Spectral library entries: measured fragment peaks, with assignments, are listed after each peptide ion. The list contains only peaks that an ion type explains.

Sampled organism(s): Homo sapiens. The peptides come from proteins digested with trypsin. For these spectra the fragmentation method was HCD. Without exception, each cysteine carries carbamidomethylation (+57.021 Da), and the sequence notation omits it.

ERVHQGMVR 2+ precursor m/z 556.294
110.071 14 imm. H
112.087 9 imm. R-NH3
157.108 4 y1-H2O
158.092 4 y1-NH3
175.119 100 y1
257.161 10 y2-NH3
266.123 2 HQ internal
269.125 38 b2-NH3
274.188 5 y2
286.150 25 b2
354.184 26 b6(2+)
357.227 3 a3
364.188 18 y6(2+)
385.222 3 b3
413.721 5 y7(2+)
419.702 17 b7(2+)
462.252 26 y4
469.237 5 b8(2+)
483.259 14 y8-NH3(2+)
491.771 72 y8(2+)
505.256 4 b4-NH3
522.279 14 b4
547.287 76 parent-H2O(2+)
547.785 96 parent-NH3(2+)
573.281 4 y5-NH3
590.310 35 y5
650.333 3 b5
707.352 4 b6
710.338 3 y6-NH3
727.366 33 y6
826.434 38 y7
838.402 15 b7
909.469 30 a8
937.468 24 b8
Certainty: 99%

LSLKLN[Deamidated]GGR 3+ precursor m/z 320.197
112.088 4 imm. R-NH3
158.093 9 y1-NH3
173.130 87 a2
175.120 19 y1
183.113 3 b2-H2O
201.125 18 b2
232.142 4 y2
242.188 12 LK internal
272.137 3 y3-NH3
289.164 71 y3
314.677 9 y6-NH3(2+)
323.189 47 y6(2+)
357.214 4 KLN[Deamidated] internal
387.164 9 y4-NH3
404.191 84 y4
423.248 29 y8(2+)
442.306 9 b4
500.251 4 y5-NH3
517.276 100 y5
645.372 31 y6
Certainty: 99%

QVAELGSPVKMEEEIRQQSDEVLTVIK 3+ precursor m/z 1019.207
210.124 6 b2-H2O
216.098 9 QS internal
228.134 26 b2
260.197 28 y2
281.161 7 b3-H2O
282.144 10 b3-NH3
299.172 14 b3
359.266 10 y3
410.203 11 b4-H2O
411.188 14 b4-NH3
428.214 17 b4
460.314 12 y4
524.275 6 b5-NH3
764.940 14 y13(2+)
801.515 9 y7
943.497 16 y25(3+)
1013.206 30 parent-H2O(3+)
1013.537 100 parent-NH3(3+)
1119.555 9 b20-NH3(2+)
1128.584 22 y19-H2O(2+)
1184.073 10 b21-NH3(2+)
1186.138 31 y20(2+)
1192.581 12 b21(2+)
1229.651 11 y21(2+)
1233.605 9 b22-NH3(2+)
1242.124 13 b22(2+)
1249.652 6 y22-NH3(2+)
1258.165 38 y22(2+)
1298.646 6 b23(2+)
1314.704 17 y23(2+)
1340.173 10 b24-H2O(2+)
1340.671 21 b24-NH3(2+)
1349.186 6 b24(2+)
1379.233 9 y24(2+)
1379.733 17 y24(2+) M+1
1398.733 8 b25(2+)
1414.746 26 y25(2+)
Certainty: 99%